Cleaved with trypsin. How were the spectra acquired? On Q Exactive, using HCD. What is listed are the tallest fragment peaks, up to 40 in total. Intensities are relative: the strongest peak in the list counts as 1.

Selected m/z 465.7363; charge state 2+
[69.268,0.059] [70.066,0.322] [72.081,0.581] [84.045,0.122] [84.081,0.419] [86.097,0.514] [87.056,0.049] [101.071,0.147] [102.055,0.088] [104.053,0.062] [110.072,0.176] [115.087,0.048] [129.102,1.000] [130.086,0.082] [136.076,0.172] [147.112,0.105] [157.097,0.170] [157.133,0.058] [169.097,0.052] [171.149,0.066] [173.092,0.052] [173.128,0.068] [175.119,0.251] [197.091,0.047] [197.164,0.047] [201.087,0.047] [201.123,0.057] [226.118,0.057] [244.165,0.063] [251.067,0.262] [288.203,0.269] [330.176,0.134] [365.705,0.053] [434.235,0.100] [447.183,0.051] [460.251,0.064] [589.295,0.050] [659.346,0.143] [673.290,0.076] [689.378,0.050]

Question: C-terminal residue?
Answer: Arginine [R].

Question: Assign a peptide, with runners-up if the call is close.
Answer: {"GVDPQTASR": "90%"}

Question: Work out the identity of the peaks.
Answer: 129.10 = a2+, 72.08 = immonium V, 70.07 = immonium P, 175.12 = y1+, 157.10 = b2+, 101.07 = immonium Q, 659.35 = y6+, 330.18 = y6++, 84.05 = immonium Q-NH3, 434.24 = y4+, 226.12 = internal PQ, 173.09 = internal TA

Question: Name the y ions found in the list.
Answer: y1, y4 and y6.

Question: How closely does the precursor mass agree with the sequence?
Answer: Theoretical m/z = 465.7356, thus error = +1.5 ppm.

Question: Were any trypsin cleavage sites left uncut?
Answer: Missed sites: 0.

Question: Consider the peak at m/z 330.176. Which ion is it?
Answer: The peak at m/z 330.176 comes from y6++, that is, the last 6 residues (PQTASR), charge 2+.